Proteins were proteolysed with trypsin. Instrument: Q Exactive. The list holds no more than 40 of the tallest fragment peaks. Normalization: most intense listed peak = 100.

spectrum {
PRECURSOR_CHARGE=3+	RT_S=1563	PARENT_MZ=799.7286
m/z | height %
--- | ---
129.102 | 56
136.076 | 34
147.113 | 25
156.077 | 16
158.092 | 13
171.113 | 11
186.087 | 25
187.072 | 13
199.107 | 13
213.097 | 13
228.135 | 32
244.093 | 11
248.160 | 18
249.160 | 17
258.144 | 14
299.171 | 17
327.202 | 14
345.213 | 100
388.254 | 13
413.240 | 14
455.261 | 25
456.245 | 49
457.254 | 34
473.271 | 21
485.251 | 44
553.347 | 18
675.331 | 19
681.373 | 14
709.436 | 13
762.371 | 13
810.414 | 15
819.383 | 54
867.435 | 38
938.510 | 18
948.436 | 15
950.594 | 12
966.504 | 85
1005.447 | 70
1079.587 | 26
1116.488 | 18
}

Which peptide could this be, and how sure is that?
#1 YLAHPVEGVLNAQGEGSSDQPTK [almost certain]

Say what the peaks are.
129.102: y1-H2O, 136.076: immonium Y, 147.113: y1, 158.092: int(NA-CO), 171.113: int(PT-CO), 186.087: int(NA), 187.072: int(EG), 199.107: int(PT), 228.135: y4-H2O²⁺, 244.093: int(DQ), 248.160: y2, 249.160: a2, 299.171: int(LNA), 327.202: y3-H2O, 345.213: y3, 455.261: y4-H2O, 456.245: y4-NH3, 457.254: a4, 473.271: y4, 485.251: b4, 675.331: y6, 681.373: b6, 810.414: b7, 819.383: y8, 867.435: b8, 938.510: a9, 966.504: b9, 1005.447: y10, 1079.587: b10, 1116.488: y11-NH3